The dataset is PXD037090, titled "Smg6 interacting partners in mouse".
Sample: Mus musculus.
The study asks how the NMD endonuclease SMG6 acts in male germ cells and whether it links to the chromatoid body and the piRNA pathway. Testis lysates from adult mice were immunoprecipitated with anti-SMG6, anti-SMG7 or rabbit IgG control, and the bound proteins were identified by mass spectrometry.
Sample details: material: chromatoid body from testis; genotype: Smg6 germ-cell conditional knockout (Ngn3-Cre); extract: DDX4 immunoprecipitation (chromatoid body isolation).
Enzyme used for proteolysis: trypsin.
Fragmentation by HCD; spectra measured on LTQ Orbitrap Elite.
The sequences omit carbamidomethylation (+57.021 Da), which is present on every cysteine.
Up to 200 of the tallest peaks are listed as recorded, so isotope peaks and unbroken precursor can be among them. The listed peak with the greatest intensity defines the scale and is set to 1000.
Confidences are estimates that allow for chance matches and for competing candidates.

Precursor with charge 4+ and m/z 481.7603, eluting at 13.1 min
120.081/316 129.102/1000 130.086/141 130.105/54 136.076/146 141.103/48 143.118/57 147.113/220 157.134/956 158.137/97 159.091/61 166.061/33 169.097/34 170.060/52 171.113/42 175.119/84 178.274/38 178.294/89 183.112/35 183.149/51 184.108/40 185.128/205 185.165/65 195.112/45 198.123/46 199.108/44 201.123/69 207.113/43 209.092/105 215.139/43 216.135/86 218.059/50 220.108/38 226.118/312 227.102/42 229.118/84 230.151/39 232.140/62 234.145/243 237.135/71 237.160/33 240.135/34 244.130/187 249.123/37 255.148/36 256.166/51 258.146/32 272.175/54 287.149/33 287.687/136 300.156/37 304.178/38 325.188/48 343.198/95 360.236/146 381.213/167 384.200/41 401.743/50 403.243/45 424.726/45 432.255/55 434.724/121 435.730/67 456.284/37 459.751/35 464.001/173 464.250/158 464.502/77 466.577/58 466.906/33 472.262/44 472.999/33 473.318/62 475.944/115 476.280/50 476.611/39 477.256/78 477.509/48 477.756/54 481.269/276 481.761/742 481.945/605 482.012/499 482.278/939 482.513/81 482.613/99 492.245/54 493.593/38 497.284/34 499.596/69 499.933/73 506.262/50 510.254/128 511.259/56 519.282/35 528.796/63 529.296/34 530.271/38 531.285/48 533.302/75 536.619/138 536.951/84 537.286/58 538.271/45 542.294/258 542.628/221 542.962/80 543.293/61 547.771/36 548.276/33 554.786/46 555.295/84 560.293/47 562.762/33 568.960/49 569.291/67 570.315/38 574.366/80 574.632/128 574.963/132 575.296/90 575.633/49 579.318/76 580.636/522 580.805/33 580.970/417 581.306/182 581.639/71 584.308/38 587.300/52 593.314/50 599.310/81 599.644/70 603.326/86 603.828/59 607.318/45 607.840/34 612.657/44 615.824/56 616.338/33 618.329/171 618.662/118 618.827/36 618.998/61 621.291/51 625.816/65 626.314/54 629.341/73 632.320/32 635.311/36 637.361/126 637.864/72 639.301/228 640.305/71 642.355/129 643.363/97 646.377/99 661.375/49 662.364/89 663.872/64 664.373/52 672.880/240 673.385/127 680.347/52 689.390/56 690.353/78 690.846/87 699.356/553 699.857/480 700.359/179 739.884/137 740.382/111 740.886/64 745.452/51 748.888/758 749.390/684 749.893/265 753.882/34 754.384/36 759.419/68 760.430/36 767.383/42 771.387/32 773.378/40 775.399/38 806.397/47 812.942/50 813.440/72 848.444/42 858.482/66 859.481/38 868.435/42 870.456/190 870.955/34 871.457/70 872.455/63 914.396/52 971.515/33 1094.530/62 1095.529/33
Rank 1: ALDKVFRPETKEEFSK, secure, 99%
PTMs: none
Formula: C87H138N22O27
Monoisotopic mass: 1923.0102 Da
Intensity explained: 61%
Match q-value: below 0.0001
From protein: 3 beta-hydroxysteroid dehydrogenase/Delta 5-->4-isomerase type 1 (Hsd3b1, P24815)
Organism: Mus musculus
Precursor neutral mass: 1923.012 Da
Order not shown by the fragments: P8-E9
Peak annotations:
ion	m/z
imm. F	120.081
y1-H2O	129.102
y1-NH3	130.086
y1-H2O isotope	130.105
y1	147.113
a2	157.134
a2 isotope	158.137
b2	185.128
PE-CO internal	199.108
LD-CO internal	201.123
PE-H2O internal	209.092
y2-H2O	216.135
PE internal	227.102
LD internal	229.118
TK internal	230.151
y2	234.145
KE-H2O internal	240.135
DK internal	244.130
KE internal	258.146
b3	300.156
FR internal	304.178
DKV internal	343.198
y3	381.213
y6^2	384.200
VFR internal	403.243
y7^2	434.724
y14^4	435.730
LDKV internal	456.284
y15^4	464.001
y15^4 isotope	464.250
y15^4 2nd isotope	464.502
y11^3	466.577
b12^3	472.262
precursor-H2O^4	477.256
precursor-H2O^4 isotope	477.509
precursor-H2O^4 2nd isotope	477.756
precursor^4	481.761
precursor^4 isotope	482.012
y4-H2O	492.245
y12^3	499.596
y12^3 isotope	499.933
y4	510.254
y4 isotope	511.259
b9^2	528.796
b9^2 isotope	529.296
FRPE internal	530.271
y13^3	542.294
y13^3 isotope	542.628
y13^3 2nd isotope	542.962
y13^3 3rd isotope	543.293
y9^2	547.771
y9^2 isotope	548.276
b10-H2O^2	570.315
b10^2	579.318
y14^3	580.636
y14^3 isotope	580.970
y14^3 2nd isotope	581.306
y14^3 3rd isotope	581.639
b15^3	593.314
y15^3	618.329
y15^3 isotope	618.662
y15^3 2nd isotope	618.998
y5-H2O	621.291
y10^2	625.816
y10^2 isotope	626.314
y5	639.301
y5 isotope	640.305
y11-H2O^2	690.353
y11-NH3^2	690.846
y11^2	699.356
y11^2 isotope	699.857
y11^2 2nd isotope	700.359
y12-H2O^2	739.884
y12-H2O^2 isotope	740.382
y12-H2O^2 2nd isotope	740.886
y12^2	748.888
y12^2 isotope	749.390
y12^2 2nd isotope	749.893
y13^2	812.942
y13^2 isotope	813.440
y7	868.435
y14^2	870.456
y14^2 isotope	870.955
y14^2 2nd isotope	871.457
y9	1094.530
y9 isotope	1095.529
Probable co-eluting peptide: VALRSDLDTLKGR, 3+, precursor 481.95. Ions: b2 171.113, y1 175.119, y2 232.140, y3 360.236, y4 473.318, y5 574.366, b6 642.355, y6 689.390, b9 971.515